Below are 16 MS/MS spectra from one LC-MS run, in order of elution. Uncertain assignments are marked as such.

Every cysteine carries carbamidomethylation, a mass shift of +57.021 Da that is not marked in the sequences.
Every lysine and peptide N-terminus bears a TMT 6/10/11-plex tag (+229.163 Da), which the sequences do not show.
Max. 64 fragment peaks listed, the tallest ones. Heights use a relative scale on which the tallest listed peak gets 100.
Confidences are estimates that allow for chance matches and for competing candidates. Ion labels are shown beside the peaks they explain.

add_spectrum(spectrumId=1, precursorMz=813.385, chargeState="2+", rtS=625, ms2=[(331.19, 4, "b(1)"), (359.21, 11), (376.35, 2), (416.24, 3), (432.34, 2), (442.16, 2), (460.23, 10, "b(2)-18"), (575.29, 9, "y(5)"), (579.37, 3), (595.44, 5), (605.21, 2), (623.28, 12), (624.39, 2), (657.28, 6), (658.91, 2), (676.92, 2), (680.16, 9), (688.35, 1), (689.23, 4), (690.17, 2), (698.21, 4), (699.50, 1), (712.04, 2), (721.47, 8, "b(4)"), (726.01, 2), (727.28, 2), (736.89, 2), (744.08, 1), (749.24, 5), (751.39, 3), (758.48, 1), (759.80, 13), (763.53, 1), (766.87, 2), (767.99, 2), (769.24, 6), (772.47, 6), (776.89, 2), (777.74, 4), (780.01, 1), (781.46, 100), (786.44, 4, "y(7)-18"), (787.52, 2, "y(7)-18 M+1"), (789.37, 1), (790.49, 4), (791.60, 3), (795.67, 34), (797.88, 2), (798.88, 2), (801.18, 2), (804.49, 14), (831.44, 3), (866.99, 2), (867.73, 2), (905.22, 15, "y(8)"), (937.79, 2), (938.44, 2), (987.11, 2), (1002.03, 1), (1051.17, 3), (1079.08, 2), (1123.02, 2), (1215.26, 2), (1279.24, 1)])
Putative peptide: TM(ox)QN(deam)TNDVETAR [0.90]; or TM(ox)Q(deam)NTNDVETAR [0.05]
Same sequence; the site is what is uncertain.
Mods: oxidation on M2 and deamidation on N4; Observed mass: 1624.755 Da

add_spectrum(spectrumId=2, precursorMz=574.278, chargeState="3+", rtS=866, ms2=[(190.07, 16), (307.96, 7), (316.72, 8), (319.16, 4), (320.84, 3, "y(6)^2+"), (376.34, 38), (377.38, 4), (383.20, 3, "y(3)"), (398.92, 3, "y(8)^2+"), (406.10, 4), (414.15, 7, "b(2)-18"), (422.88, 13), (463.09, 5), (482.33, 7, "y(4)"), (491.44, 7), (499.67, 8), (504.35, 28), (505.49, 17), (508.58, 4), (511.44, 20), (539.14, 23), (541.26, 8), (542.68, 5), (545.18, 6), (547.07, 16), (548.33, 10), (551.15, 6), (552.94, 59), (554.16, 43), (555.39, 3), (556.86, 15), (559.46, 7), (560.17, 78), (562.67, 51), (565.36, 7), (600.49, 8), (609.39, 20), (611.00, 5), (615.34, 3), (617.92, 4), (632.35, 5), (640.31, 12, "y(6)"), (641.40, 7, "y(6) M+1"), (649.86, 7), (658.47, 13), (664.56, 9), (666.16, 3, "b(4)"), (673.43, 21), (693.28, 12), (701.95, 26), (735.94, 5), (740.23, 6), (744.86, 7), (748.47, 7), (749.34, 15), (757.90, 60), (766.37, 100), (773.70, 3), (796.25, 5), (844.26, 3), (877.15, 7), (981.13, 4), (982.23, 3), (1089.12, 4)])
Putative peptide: DSSM(ox)EEGVSAVAHR via the M+1 peak [0.60]; or something unlisted [0.40]
Observed mass: 1719.812 Da (M+1 peak)

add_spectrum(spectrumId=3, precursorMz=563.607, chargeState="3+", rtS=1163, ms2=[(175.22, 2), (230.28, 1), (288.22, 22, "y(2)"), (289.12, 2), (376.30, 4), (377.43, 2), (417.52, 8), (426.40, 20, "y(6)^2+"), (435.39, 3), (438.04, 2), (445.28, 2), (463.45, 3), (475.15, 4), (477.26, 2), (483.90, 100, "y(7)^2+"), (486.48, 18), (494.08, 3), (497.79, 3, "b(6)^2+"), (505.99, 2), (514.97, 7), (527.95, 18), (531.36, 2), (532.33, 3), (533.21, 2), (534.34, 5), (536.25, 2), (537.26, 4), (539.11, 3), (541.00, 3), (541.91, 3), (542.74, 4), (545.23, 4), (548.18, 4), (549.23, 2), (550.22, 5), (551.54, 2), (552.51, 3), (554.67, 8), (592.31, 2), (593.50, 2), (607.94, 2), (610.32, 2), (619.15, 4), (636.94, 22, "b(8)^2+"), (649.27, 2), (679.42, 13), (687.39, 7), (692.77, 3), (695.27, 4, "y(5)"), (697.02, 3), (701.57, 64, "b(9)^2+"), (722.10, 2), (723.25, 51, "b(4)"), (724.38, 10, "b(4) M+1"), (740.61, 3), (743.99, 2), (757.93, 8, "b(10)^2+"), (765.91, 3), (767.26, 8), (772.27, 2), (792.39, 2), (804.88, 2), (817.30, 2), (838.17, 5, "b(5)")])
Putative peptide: TNYN(deam)DRYDEIR [0.90]
Mods: deamidation on N4; Observed mass: 1687.799 Da

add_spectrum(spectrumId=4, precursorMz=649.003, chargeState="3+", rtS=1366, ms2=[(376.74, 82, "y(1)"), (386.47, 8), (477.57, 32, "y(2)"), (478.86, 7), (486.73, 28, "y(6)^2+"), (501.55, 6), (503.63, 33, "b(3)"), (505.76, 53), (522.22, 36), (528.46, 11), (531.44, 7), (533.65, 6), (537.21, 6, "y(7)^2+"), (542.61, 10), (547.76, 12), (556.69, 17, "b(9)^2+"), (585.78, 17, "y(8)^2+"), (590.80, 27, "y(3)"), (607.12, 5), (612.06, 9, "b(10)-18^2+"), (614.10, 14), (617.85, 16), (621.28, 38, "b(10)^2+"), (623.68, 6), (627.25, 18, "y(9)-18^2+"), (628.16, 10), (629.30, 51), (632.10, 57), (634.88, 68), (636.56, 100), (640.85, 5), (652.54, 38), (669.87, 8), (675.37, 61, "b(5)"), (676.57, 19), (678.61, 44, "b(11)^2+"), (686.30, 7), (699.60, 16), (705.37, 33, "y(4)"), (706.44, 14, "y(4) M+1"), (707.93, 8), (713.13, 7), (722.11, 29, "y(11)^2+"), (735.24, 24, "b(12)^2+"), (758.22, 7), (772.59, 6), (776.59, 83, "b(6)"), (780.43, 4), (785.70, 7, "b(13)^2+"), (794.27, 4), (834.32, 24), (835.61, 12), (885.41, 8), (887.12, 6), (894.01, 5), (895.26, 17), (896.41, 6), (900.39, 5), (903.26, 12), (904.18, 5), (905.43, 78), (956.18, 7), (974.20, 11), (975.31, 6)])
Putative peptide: ASN(deam)GDTPTHEDLTK [0.90]
Mods: deamidation on N3; Observed mass: 1943.987 Da

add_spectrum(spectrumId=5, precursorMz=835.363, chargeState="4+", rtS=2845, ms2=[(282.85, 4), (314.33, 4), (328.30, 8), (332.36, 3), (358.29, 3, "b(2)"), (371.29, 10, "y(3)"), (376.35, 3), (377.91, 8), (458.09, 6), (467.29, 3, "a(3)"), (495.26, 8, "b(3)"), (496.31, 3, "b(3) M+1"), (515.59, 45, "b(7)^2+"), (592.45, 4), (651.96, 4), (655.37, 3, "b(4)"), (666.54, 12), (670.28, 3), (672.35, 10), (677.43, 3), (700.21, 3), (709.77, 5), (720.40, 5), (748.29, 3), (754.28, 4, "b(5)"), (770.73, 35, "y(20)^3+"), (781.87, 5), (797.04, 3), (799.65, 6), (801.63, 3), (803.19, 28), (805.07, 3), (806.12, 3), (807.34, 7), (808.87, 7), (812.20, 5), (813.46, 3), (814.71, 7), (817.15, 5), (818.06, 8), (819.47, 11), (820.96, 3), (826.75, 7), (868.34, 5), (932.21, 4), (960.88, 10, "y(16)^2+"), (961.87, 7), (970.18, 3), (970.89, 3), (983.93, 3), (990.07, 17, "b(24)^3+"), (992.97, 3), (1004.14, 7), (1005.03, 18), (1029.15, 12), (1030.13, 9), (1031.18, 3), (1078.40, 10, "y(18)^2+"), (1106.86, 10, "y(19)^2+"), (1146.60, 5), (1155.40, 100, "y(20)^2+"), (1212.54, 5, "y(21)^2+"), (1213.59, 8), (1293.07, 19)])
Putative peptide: GAHCVCDPGFSGELCEQESECRGDPVR via the M+1 peak [0.90]; or GAHCVCDPGFSGELCEQ(deam)ESECRGDPVR [0.05]
A deamidated peptide is hard to tell from a heavier isotope of the unmodified one.
Mods: only the fixed ones; Observed mass: 3337.423 Da (M+1 peak)

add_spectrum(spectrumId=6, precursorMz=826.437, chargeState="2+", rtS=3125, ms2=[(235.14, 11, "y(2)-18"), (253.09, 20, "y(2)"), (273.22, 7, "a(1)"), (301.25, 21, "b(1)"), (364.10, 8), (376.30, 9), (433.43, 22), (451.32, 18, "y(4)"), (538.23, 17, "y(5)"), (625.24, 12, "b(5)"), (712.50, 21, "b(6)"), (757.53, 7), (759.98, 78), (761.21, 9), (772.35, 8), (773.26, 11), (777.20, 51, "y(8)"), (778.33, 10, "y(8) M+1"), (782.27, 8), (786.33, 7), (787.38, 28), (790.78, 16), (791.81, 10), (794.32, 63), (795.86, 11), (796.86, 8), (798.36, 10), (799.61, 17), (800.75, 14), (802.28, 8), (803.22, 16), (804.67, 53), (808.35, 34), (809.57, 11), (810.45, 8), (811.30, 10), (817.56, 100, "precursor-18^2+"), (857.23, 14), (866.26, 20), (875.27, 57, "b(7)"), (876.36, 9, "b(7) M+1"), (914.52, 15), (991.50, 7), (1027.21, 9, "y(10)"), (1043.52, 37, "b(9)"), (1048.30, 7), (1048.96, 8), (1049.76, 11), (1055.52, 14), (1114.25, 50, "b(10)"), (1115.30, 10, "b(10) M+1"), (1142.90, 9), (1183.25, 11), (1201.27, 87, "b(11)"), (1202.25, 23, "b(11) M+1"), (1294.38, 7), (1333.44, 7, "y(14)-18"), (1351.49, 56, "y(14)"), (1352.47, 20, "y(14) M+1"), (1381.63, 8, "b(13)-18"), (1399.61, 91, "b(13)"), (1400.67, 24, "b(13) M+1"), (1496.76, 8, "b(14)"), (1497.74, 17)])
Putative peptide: APGGLSYPAASPTPH [0.99]
Mods: only the fixed ones; Observed mass: 1650.859 Da; Cleavage: one end was not made by the enzyme

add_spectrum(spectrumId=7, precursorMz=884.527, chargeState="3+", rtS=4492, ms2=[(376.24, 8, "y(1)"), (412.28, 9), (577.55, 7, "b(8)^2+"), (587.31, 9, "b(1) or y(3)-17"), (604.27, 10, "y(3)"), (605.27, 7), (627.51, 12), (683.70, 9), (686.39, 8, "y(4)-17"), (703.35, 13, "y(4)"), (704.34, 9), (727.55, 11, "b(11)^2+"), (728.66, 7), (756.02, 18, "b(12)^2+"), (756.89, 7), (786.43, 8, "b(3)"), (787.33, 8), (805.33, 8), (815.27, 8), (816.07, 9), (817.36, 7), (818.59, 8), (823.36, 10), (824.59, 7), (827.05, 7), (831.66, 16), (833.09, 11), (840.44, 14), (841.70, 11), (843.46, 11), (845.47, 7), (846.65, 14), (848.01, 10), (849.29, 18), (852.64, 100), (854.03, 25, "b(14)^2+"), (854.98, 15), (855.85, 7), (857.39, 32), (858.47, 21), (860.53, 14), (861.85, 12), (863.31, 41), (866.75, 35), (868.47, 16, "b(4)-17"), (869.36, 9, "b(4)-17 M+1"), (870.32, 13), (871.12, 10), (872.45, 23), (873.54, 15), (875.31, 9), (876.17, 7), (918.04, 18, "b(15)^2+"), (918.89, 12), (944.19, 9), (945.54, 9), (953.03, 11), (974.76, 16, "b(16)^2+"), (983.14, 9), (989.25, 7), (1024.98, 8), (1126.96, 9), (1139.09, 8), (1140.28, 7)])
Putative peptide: KQAVGPGGVNSGPVQIVNNK via the M+1 peak [0.98]
Mods: only the fixed ones; Observed mass: 2650.559 Da (M+1 peak)

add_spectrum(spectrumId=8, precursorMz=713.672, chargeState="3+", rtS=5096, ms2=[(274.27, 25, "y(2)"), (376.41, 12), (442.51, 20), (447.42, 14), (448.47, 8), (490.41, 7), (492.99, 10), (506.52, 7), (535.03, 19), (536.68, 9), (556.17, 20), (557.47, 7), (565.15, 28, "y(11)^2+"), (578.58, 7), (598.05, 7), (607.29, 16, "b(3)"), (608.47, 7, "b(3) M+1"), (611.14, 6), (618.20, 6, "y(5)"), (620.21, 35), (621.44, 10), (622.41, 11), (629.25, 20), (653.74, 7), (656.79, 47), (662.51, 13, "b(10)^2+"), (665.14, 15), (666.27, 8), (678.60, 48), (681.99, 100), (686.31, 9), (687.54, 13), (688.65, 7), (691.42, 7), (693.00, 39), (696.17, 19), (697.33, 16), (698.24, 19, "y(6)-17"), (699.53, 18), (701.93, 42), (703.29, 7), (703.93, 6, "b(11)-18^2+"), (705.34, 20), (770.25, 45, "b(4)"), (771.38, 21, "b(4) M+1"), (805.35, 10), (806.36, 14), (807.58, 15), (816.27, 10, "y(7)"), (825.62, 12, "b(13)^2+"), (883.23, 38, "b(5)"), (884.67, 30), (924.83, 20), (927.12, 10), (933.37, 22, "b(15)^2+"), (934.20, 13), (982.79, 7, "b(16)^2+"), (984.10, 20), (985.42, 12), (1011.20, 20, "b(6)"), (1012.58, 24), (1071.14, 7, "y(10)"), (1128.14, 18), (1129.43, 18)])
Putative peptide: MMDYLQGS(-h2o)GETPQTDVR [0.45]; or MMDYLQGSGE(-h2o)TPQTDVR [0.30]; or MMDYLQGSGET(-h2o)PQTDVR [0.05]; or something unlisted [0.20]
Same sequence; the site is what is uncertain.
Observed mass: 2137.994 Da

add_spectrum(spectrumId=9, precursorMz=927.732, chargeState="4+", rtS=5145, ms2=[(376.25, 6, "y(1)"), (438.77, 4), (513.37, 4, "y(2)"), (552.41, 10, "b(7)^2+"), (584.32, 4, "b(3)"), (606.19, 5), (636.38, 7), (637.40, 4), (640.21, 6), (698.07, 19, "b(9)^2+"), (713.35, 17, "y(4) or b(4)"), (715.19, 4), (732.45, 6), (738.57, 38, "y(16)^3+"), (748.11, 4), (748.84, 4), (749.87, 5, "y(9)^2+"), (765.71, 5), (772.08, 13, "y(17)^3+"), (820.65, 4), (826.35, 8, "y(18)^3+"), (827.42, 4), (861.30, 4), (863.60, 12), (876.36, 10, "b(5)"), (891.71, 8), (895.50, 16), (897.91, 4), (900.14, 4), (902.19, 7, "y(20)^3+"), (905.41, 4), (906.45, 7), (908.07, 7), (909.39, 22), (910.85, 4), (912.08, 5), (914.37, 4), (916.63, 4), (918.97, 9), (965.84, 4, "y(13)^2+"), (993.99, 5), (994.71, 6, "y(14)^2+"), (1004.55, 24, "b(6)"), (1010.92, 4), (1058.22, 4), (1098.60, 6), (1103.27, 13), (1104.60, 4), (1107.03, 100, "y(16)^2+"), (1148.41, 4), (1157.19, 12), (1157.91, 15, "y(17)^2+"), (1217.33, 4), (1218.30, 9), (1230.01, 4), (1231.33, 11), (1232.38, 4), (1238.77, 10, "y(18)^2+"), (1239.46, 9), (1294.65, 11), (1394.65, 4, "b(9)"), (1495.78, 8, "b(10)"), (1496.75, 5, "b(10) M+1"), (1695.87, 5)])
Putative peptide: ILQEYQVQYTPQGDSDN(deam)GKENQTVHK [0.65]; or ILQEYQVQYTPQ(deam)GDSDNGKENQTVHK [0.15]; or ILQEYQVQ(deam)YTPQGDSDNGKENQTVHK [0.05]
Same sequence; the site is what is uncertain.
Observed mass: 3706.899 Da

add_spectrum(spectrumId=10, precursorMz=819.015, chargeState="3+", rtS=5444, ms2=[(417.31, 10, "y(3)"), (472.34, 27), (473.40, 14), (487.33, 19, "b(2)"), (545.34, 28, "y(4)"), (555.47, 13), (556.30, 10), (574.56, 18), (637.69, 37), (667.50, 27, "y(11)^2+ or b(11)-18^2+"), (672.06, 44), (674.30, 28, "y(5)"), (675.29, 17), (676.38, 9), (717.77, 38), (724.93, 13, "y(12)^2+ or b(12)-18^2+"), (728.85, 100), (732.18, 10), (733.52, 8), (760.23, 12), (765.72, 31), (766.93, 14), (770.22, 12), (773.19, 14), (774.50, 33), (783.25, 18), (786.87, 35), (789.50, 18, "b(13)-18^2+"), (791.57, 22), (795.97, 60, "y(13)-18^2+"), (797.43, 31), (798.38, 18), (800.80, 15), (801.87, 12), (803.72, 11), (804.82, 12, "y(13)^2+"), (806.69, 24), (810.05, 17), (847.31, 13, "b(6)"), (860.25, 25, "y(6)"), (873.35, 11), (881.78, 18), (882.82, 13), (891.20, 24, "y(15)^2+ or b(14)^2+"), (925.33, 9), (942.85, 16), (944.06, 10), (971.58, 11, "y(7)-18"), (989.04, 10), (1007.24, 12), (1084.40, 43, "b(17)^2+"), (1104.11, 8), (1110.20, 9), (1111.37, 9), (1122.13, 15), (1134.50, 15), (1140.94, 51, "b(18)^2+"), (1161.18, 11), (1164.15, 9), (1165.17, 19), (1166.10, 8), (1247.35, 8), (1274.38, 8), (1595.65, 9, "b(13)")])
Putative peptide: AWSTGDCDN(deam)GGDEWEQEIR [0.95]
Mods: deamidation on N9; Observed mass: 2454.023 Da

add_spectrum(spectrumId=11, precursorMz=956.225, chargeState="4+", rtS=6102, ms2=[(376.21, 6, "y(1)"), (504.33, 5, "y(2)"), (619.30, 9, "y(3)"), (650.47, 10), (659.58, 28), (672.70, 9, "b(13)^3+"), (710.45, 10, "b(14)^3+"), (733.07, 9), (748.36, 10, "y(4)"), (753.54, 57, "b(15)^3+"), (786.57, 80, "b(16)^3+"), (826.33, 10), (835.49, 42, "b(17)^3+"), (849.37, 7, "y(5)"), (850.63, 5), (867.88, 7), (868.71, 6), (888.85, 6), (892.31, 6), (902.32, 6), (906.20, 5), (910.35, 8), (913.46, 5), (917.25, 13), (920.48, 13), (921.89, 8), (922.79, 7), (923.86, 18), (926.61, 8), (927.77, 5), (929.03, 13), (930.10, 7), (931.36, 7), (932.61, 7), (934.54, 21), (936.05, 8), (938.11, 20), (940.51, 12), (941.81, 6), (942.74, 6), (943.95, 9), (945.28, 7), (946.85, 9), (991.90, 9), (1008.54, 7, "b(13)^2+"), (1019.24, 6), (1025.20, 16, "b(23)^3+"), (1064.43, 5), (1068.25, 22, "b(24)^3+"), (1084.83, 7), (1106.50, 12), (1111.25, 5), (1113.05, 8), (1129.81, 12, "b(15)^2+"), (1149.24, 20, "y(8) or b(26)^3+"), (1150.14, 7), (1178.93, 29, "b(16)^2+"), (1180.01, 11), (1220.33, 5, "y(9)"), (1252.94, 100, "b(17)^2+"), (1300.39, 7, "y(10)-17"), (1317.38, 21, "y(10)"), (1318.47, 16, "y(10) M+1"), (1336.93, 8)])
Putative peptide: EQHTEDTVKDCVDIEVFPAGENTEDQK via the M+1 peak [0.95]
Mods: only the fixed ones; Observed mass: 3820.871 Da (M+1 peak)

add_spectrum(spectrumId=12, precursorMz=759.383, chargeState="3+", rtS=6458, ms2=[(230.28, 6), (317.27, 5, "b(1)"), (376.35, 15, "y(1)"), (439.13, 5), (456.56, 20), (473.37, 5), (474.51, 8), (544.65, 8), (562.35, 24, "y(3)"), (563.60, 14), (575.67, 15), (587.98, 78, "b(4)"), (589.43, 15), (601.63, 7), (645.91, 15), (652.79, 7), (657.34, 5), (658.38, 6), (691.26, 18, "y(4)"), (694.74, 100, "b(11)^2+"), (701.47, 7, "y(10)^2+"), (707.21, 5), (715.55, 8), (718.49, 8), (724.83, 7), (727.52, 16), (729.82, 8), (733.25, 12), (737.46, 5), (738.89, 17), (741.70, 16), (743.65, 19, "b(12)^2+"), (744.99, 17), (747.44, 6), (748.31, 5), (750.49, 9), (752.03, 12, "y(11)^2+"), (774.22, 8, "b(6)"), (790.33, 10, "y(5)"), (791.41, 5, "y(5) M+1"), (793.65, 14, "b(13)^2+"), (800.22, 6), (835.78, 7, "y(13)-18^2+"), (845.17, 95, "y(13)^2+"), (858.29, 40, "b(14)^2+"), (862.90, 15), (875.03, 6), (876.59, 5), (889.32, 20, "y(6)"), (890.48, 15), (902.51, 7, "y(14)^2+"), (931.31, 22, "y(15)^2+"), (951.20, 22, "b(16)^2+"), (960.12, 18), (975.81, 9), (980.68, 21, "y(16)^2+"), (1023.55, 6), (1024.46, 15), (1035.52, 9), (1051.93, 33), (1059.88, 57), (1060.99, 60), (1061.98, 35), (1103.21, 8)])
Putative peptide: SVGDGETVEFDVVEGEK and a sodium ion in place of a proton (+21.982 Da), position not fixed by the fragments [0.90]
Observed mass: 2275.127 Da

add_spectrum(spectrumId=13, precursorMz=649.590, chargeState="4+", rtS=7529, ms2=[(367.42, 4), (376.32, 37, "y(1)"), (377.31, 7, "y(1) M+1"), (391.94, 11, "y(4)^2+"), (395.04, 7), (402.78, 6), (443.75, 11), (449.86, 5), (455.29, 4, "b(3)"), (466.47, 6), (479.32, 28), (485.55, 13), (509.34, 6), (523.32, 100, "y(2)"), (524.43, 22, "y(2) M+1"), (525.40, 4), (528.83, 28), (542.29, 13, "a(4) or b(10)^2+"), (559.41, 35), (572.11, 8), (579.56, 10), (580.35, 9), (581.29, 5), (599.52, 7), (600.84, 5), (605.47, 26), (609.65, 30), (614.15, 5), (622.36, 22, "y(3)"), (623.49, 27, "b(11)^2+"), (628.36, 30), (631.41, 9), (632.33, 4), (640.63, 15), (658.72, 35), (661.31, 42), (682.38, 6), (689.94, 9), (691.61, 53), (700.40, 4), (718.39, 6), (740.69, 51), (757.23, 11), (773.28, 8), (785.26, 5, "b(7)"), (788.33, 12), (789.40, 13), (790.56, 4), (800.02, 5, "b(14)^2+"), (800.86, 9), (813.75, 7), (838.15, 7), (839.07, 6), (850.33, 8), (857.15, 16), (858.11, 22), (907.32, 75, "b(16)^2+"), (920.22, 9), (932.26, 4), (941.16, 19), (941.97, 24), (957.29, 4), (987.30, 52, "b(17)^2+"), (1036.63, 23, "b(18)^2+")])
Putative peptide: AGPDSAGIALYSHEDVCVFK via the M+1 peak [0.99]
Mods: only the fixed ones; Observed mass: 2594.331 Da (M+1 peak)

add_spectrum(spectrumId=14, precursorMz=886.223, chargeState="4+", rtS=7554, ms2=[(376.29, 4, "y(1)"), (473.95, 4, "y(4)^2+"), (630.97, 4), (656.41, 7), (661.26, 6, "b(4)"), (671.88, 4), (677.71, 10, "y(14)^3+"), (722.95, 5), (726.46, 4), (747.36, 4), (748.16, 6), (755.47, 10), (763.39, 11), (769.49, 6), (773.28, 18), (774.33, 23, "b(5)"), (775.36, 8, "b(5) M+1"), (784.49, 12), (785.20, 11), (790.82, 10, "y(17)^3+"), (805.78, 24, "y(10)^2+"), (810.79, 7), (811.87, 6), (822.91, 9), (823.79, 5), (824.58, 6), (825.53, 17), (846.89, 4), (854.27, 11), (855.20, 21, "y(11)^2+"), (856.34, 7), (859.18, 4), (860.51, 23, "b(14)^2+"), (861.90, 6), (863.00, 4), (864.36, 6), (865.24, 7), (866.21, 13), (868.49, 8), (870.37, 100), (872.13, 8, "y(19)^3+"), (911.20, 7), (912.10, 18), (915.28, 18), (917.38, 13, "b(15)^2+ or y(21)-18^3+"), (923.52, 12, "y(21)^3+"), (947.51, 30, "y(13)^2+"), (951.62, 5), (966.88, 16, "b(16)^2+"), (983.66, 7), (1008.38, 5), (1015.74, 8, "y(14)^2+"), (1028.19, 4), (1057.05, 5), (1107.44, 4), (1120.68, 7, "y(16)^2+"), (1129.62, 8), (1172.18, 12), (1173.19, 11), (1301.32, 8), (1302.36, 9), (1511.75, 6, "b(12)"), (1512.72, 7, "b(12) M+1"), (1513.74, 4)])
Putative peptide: DGQMLPGEDEPLHALVTANTM(ox)ENVKK via the M+1 peak [0.95]
Mods: oxidation on M21; Observed mass: 3540.863 Da (M+1 peak)

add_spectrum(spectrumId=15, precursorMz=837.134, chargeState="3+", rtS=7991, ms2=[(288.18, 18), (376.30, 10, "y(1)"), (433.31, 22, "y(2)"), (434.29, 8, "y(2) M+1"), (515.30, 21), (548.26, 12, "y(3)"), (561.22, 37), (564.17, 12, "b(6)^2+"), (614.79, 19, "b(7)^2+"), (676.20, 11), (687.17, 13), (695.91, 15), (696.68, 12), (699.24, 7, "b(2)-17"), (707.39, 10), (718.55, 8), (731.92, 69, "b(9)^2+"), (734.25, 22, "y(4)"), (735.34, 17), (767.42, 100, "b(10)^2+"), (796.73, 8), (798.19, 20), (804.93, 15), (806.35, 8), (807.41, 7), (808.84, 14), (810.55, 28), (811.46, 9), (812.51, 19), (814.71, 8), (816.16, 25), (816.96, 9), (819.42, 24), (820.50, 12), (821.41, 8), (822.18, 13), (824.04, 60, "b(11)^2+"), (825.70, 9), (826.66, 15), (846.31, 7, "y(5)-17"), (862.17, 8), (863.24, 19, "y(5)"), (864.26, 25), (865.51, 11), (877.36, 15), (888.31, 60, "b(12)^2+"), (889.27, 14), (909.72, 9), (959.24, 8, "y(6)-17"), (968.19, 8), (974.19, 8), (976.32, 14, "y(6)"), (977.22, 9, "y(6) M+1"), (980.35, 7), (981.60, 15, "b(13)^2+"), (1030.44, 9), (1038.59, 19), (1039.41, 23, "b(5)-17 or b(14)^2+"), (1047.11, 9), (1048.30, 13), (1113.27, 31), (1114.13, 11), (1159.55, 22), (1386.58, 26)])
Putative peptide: KQ(deam)GPWATYAAIEWDGK [0.80]; or KQGPWATYAAIEWDGK via the M+1 peak [0.10]
A deamidated peptide is hard to tell from a heavier isotope of the unmodified one.
Observed mass: 2508.380 Da

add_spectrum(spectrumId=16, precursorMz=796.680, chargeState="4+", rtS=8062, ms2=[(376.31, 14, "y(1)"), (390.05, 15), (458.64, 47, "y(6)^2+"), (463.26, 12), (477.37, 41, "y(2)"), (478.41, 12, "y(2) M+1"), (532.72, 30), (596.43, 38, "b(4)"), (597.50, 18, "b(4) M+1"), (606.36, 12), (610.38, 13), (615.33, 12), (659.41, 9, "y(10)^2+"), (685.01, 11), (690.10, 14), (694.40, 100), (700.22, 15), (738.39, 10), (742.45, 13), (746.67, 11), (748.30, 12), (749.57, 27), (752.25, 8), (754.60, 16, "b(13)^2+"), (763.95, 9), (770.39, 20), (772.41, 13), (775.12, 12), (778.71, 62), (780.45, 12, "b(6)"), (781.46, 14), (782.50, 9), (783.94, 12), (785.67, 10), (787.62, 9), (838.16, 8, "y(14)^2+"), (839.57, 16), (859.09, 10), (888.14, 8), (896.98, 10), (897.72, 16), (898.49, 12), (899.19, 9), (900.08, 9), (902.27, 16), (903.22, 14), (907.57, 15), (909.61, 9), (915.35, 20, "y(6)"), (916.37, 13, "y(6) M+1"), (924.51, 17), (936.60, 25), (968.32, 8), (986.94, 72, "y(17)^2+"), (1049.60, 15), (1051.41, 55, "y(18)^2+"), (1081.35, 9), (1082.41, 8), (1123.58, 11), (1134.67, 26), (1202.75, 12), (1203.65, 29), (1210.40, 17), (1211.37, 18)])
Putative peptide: LGPVPSSTIEPAEAQSASSDLPQNVTK via the M+2 peak [0.40]; or LGPVPSSTIEPAEAQ(deam)SASSDLPQNVTK via the M+1 peak [0.35]; or LGPVPSSTIEPAEAQSASSDLPQN(deam)VTK via the M+1 peak [0.15]; or LGPVPSSTIEPAEAQSASSDLPQ(deam)NVTK via the M+1 peak [0.05]
A deamidated peptide is hard to tell from a heavier isotope of the unmodified one.
Observed mass: 3182.691 Da (M+2 peak)

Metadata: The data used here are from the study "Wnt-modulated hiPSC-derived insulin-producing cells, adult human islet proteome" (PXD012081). Sample from Homo sapiens. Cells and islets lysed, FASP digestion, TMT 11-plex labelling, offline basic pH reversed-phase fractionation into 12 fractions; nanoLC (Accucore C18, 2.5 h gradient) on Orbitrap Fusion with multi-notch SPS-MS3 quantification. Conditions of this sample: run type: fraction series; material: hiPSC-derived pancreatic endocrine cells and adult pancreatic islets (mixed in TMT pool); extract: basic pH reversed-phase peptide fraction. Protein digestion was performed with trypsin. Spectra were acquired by CID fragmentation; the instrument was Orbitrap Fusion. MS2 resolution: low (0.5 m/z tolerance).